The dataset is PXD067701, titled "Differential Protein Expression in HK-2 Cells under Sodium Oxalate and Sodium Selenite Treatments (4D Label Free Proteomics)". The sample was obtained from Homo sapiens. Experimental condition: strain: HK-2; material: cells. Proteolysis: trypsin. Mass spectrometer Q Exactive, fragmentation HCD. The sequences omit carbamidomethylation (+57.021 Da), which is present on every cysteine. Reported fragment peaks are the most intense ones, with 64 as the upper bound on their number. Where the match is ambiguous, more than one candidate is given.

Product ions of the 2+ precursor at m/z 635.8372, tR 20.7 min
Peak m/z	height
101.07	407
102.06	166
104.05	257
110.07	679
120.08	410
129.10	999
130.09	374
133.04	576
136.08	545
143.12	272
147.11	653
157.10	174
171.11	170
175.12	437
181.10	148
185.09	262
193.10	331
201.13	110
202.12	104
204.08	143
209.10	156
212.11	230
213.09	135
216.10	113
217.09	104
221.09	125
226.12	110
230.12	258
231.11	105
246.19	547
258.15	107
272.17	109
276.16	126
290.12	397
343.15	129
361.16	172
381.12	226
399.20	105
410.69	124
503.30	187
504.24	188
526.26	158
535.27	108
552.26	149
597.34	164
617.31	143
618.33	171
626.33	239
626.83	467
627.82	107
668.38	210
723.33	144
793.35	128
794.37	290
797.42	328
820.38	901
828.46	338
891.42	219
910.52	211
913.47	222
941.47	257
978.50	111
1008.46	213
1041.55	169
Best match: QTMIEAHVDVK, 99%
Precursor error: +16.6 ppm
Share of listed intensity explained: 45%
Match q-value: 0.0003
Peptide ends: one end was not made by the enzyme
Order taken from the database: Q1-T2, H7-D9
Interpreted peaks: 147.11 y1, 246.19 y2, 597.34 y5, 668.38 y6, 797.42 y7, 910.52 y8, 1041.55 y9, 230.12 b2, 361.16 b3, 129.10 y1-H2O, 130.09 y1-NH3, 212.11 b2-H2O, 213.09 b2-NH3, 343.15 b3-H2O, 794.37 b7-NH3, 1008.46 b9-NH3, 504.24 b9-H2O^2, 101.07 a1, 202.12 a2, 626.83 prec-H2O^2, 102.06 imm(E), 104.05 imm(M), 110.07 imm(H)